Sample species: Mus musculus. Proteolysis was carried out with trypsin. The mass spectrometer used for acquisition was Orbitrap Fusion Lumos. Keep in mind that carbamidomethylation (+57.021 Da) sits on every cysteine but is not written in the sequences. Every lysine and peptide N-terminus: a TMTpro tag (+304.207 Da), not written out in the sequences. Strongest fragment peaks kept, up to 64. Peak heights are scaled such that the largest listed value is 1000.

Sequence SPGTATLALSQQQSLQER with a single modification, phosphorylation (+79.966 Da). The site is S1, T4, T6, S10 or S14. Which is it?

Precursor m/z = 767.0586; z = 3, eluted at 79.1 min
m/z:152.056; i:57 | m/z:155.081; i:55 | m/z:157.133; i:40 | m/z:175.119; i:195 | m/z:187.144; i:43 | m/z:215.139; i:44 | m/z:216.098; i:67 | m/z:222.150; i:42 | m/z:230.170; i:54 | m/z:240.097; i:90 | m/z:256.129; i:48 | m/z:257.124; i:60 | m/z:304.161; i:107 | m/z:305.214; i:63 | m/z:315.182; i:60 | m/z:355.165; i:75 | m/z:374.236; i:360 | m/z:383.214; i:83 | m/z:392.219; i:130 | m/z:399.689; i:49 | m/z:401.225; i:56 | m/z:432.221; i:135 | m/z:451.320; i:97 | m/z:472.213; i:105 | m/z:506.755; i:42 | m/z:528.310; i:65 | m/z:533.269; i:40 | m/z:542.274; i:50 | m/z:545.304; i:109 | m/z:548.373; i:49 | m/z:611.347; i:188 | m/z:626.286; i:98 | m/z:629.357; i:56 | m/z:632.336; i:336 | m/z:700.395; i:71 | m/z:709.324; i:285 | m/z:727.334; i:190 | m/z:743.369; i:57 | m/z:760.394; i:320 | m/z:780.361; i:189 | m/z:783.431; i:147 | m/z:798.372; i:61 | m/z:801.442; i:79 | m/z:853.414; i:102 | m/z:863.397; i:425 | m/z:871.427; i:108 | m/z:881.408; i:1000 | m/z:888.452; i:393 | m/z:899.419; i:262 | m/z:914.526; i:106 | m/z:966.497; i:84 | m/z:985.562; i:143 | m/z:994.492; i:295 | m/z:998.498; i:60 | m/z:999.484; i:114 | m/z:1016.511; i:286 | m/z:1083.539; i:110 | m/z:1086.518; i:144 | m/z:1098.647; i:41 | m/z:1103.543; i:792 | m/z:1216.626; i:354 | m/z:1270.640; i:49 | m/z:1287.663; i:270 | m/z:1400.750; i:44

Take b1 at 472.213 and b3 at 626.286: this evidence fits S1 and not T4. b1 at 472.213, b3 at 626.286 and b4 at 727.334 can be matched with the modification on S1, but not with it on T6. Supporting ion data: y9 at 1103.543, y10 at 1216.626 and y11 at 1287.663. Fit: S1, not S10. Answer: S1 (S[Phospho]PGTATLALSQQQSLQER).

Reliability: 0.99
Ion assignments: b6-H2O at 881.408 | y9 at 1103.543 | y7 at 888.452 | y10 at 1216.626 | y5 at 632.336 | y6 at 760.394 | b7-H2O at 994.492 | y8 at 1016.511 | b4-H2O at 709.324 | y11 at 1287.663 | b6 at 899.419 | y1 at 175.119 | b4 at 727.334 | b5-H2O at 780.361 | y9-NH3 at 1086.518 | b8-H3PO4 at 985.562 | y3 at 432.221 | y8-NH3 at 999.484 | b8 at 1083.539 | y4 at 545.304 | y7-NH3 at 871.427 | y2 at 304.161 | b7-H3PO4 at 914.526 | b1 at 472.213 | b3 at 626.286 | b6-H3PO4 at 801.442 | b5-H3PO4 at 700.395 | internal-SQ at 216.098 | b3-H3PO4 at 528.310 | intact tag at 305.214 | b5 at 798.372 | internal-QQ at 257.124 | y8-H2O at 998.498 | y6-NH3 at 743.369 | b4-H3PO4 at 629.357 | internal-PG at 155.081 | y11-NH3 at 1270.640 | internal-PGT at 256.129 | internal-TL at 215.139 | y12 at 1400.750 | internal-TL-CO at 187.144 | b9-H3PO4 at 1098.647